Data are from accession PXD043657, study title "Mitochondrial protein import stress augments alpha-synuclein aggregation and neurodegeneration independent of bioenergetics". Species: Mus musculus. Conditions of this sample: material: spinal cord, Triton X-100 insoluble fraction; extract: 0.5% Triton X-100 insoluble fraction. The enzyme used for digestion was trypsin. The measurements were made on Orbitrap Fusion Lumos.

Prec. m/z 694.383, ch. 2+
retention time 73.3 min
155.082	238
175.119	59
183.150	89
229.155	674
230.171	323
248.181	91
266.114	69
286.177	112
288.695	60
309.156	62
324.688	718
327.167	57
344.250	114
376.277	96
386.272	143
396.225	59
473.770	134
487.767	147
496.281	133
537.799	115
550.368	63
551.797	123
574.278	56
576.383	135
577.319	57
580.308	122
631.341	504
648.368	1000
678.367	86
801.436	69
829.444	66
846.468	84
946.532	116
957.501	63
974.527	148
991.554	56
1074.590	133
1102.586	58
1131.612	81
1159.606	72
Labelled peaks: [(229.155, "y_2"), (286.177, "y_3"), (386.272, "b_1"), (648.368, "b_3"), (846.468, "b_5"), (974.527, "b_6"), (487.767, "b_6(2+)"), (1102.586, "b_7"), (551.797, "b_7(2+)"), (1159.606, "b_8"), (580.308, "b_8(2+)"), (396.225, "y_4-H2O"), (631.341, "b_3-NH3"), (829.444, "b_5-NH3"), (957.501, "b_6-NH3"), (946.532, "a_6"), (1074.590, "a_7"), (1131.612, "a_8"), (155.082, "int(GP)"), (309.156, "int(PTQ-H2O)"), (327.167, "int(PTQ)"), (230.171, "intact tag")]
Putative IDs:
  [+229.1629]-RFDPTQQGPI: high
PTMs: a TMT 6/10/11-plex tag on the N-terminus; Formula: C59[13C]4H99N16[15N]O18; Theoretical neutral mass: 1386.7459 Da; Intensity explained: 67%; Protein's organism: Mus musculus; Neutral mass: 1386.751 Da